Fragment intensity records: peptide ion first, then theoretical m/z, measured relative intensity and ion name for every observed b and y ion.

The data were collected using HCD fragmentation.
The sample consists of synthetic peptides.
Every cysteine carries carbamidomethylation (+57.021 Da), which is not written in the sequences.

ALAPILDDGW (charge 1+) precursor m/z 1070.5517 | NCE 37
185.128 = 100 [b2],
353.218 = 66 [b4],
205.097 = 53 [y1],
256.166 = 53 [b3],
262.119 = 53 [y2],
466.302 = 21 [b5],
815.393 = 21 [y7],
377.146 = 17 [y3],
605.257 = 17 [y5],
492.173 = 9 [y4],
718.341 = 4 [y6],
886.430 = 2 [y8]

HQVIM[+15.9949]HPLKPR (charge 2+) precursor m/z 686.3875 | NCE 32
266.125 = 100 [b2],
1106.650 = 72 [y9],
610.404 = 61 [y5],
272.172 = 43 [y2],
1007.582 = 36 [y8],
365.193 = 33 [b3],
747.462 = 33 [y6],
617.858 = 22 [y10 2+],
894.498 = 22 [y7],
1234.709 = 21 [y10],
478.277 = 19 [b4],
762.372 = 16 [b6],
400.267 = 11 [y3],
175.119 = 9 [y1],
625.313 = 9 [b5],
553.829 = 7 [y9 2+]

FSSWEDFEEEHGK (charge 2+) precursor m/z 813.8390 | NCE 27
1119.459 = 100 [y9],
990.416 = 93 [y8],
696.789 = 80 [y11 2+],
875.389 = 46 [y7],
740.305 = 43 [y12 2+],
341.193 = 34 [y3],
653.273 = 34 [y10 2+],
728.321 = 33 [y6],
1305.538 = 33 [y10],
1392.570 = 30 [y11],
599.278 = 27 [y5],
204.134 = 26 [y2],
235.108 = 26 [b2],
470.236 = 20 [y4],
322.140 = 11 [b3],
1479.602 = 9 [y12],
637.262 = 7 [b5],
752.289 = 7 [b6],
1423.544 = 7 [b11],
508.219 = 6 [b4],
560.233 = 6 [y9 2+],
1480.565 = 6 [b12],
147.113 = 4 [y1],
899.357 = 3 [b7],
1028.400 = 1 [b8],
1157.442 = 1 [b9],
1286.485 = 1 [b10]

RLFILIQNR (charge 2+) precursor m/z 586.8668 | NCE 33
175.119 = 100 [y1],
1016.625 = 80 [y8],
643.429 = 60 [b5],
756.513 = 60 [b6],
903.541 = 60 [y7],
884.572 = 40 [b7],
998.615 = 20 [b8]

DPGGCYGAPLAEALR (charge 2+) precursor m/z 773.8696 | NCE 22
769.457 = 100 [y7],
778.282 = 64 [b8],
897.515 = 60 [y9],
1060.579 = 36 [y10],
650.224 = 32 [b6],
716.356 = 27 [y14 2+],
487.161 = 26 [b5],
840.494 = 16 [y8],
1220.609 = 13 [y11],
707.245 = 12 [b7],
327.130 = 11 [b4],
1334.652 = 9 [y13],
359.240 = 8 [y3],
559.320 = 8 [y5],
1277.631 = 8 [y12],
488.283 = 7 [y4],
667.830 = 7 [y13 2+],
213.087 = 6 [b2],
270.108 = 6 [b3],
610.808 = 6 [y11 2+],
175.119 = 5 [y1],
988.419 = 5 [b10],
288.203 = 4 [y2],
1059.456 = 4 [b11],
1188.499 = 4 [b12],
639.319 = 3 [y12 2+],
1372.620 = 3 [b14],
1259.536 = 2 [b13],
672.404 = 1 [y6]

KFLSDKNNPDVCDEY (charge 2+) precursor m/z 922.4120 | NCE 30
767.354 = 100 [b13 2+],
947.495 = 87 [b8],
897.329 = 78 [y7],
586.181 = 67 [y4],
831.875 = 58 [b14 2+],
1258.643 = 54 [b11],
389.255 = 46 [b3],
580.291 = 46 [b10 2+],
591.314 = 45 [b5],
629.825 = 41 [b11 2+],
276.171 = 33 [b2],
709.840 = 32 [b12 2+],
1159.574 = 30 [b10],
719.409 = 25 [b6],
182.081 = 17 [y1],
476.287 = 13 [b4],
685.250 = 12 [y5],
833.452 = 12 [b7],
311.124 = 11 [y2],
1253.510 = 11 [y10],
1044.547 = 9 [b9],
1011.372 = 8 [y8],
426.151 = 7 [y3],
474.251 = 5 [b8 2+],
1455.569 = 5 [y12],
522.777 = 3 [b9 2+],
1368.537 = 3 [y11],
1418.673 = 3 [b12]

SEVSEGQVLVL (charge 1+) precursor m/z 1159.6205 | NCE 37
217.082 = 100 [b2],
316.150 = 39 [b3],
403.182 = 13 [b4],
532.225 = 11 [b5],
717.305 = 9 [b7],
589.246 = 8 [b6]

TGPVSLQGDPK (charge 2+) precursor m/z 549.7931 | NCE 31
244.166 = 100 [y2],
744.389 = 52 [y7],
470.759 = 37 [y9 2+],
657.357 = 12 [y6],
843.457 = 12 [y8],
256.129 = 11 [b3],
544.273 = 10 [y5],
416.214 = 7 [y4],
940.510 = 7 [y9],
147.113 = 6 [y1],
159.076 = 6 [b2],
355.198 = 5 [b4],
499.269 = 5 [y10 2+],
855.421 = 5 [b9],
329.182 = 2 [y6 2+],
442.230 = 2 [b5],
555.314 = 2 [b6],
997.531 = 2 [y10],
359.193 = 1 [y3],
683.372 = 1 [b7]

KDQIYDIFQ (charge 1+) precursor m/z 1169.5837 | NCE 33
763.362 = 100 [b6],
876.446 = 53 [b7],
648.335 = 44 [b5],
485.272 = 42 [b4],
244.129 = 29 [b2],
372.188 = 26 [b3],
1023.515 = 21 [b8],
294.145 = 17 [y2],
147.076 = 7 [y1]

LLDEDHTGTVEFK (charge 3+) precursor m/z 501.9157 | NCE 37
294.181 = 100 [y2],
147.113 = 61 [y1],
781.409 = 32 [y7],
680.361 = 27 [y6],
639.286 = 24 [y11 2+],
227.175 = 22 [b2],
423.224 = 14 [y3],
459.738 = 14 [y8 2+],
695.828 = 10 [y12 2+],
517.251 = 9 [y9 2+],
918.468 = 8 [y8],
522.292 = 6 [y4],
581.772 = 6 [y10 2+],
1033.495 = 5 [y9],
623.340 = 4 [y5],
723.331 = 2 [b6],
342.202 = 1 [b3],
1162.537 = 1 [y10]